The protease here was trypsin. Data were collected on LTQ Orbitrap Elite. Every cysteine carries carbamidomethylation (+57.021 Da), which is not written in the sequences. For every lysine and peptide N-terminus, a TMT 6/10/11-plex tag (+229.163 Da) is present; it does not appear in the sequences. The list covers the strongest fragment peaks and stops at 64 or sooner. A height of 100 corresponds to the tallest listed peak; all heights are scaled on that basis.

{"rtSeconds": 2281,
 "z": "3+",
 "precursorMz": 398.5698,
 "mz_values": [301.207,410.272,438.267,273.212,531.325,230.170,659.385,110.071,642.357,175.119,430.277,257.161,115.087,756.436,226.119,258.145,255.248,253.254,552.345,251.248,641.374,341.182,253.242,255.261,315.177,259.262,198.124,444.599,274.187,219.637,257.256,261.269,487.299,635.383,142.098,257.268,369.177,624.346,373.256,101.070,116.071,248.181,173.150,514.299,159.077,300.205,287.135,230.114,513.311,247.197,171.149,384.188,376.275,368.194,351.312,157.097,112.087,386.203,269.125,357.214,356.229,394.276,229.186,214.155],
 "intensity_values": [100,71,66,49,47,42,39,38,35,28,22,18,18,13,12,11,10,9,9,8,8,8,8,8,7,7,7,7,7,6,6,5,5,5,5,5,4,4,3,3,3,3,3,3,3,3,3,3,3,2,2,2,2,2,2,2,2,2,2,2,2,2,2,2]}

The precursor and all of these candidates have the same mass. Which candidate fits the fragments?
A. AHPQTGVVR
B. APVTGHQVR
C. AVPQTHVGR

AHPQTGVVR (A). Tally of matched b and y ions: 10 for A, 3 for B and 2 for C.

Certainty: secure
Marked peaks: 101.070 = immonium Q, 110.071 = immonium H, 112.087 = immonium R-NH3, 157.097 = internal GV, 159.077 = internal TG, 175.119 = y1, 198.124 = internal PQ-CO, 219.637 = b2++, 226.119 = internal PQ, 230.114 = internal QT, 230.170 = cleaved tag, 257.161 = y2-NH3, 258.145 = internal TGV, 269.125 = internal QTG-H2O, 273.212 = a1, 274.187 = y2, 287.135 = internal QTG, 301.207 = b1, 356.229 = y3-NH3, 357.214 = internal TGVV, 373.256 = y3, 384.188 = internal PQTG, 386.203 = internal QTGV, 410.272 = a2, 430.277 = y4, 438.267 = b2, 513.311 = y5-H2O, 514.299 = y5-NH3, 531.325 = y5, 641.374 = y6-H2O, 642.357 = y6-NH3, 659.385 = y6, 756.436 = y7